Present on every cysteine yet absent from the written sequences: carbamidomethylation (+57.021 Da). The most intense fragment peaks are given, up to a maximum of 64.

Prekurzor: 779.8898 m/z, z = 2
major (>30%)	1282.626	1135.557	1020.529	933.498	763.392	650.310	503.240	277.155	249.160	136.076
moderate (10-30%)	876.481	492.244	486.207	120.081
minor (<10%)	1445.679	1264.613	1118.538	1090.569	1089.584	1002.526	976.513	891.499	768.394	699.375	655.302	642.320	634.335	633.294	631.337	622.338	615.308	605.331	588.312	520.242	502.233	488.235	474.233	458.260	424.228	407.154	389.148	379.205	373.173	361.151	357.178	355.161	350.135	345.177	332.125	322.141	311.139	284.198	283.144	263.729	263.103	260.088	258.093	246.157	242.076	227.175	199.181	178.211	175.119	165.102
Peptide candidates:
1. LYFN(+0.98)SGILFPCAR - 99%
Modifications: deamidation on N4
Formula: C73H107N17O19S
Monoisotopic mass: 1557.7650 Da
Bonds covered: 11 of 12
Measured neutral mass: 1557.765 Da
Order not shown by the fragments: P10-C11
Labelled peaks: immonium F at 120.081 | immonium Y at 136.076 | y1 at 175.119 | internal IL-CO at 199.181 | internal IL at 227.175 | internal N(+0.98)SG-H2O at 242.076 | y2 at 246.157 | a2 at 249.160 | internal PC at 258.093 | internal N(+0.98)SG at 260.088 | internal FN(+0.98) at 263.103 | b2 at 277.155 | internal YF-CO at 283.144 | internal GIL at 284.198 | internal YF at 311.139 | internal FN(+0.98)S-H2O at 332.125 | internal FN(+0.98)S at 350.135 | internal N(+0.98)SGI at 373.173 | internal FN(+0.98)SG at 407.154 | b3 at 424.228 | y4 at 503.240 | y5 at 650.310 | y6 at 763.392 | y7 at 876.481 | y8 at 933.498 | y9-H2O at 1002.526 | y9 at 1020.529 | y10-NH3 at 1118.538 | y10 at 1135.557 | y11-H2O at 1264.613 | y11 at 1282.626 | y12 at 1445.679

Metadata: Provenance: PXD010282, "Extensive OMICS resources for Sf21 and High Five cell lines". Organisms in this study: Spodoptera frugiperda and Trichoplusia ni. The sample: strain: High Five; material: cells; extract: tryptic peptides, high pH reversed-phase prefractionated; method: MaxQuant Andromeda peak list, HCD FTMS. Proteins were cut into peptides with trypsin. Where isotope peaks gave a fragment's charge, it was converted to its singly charged m/z.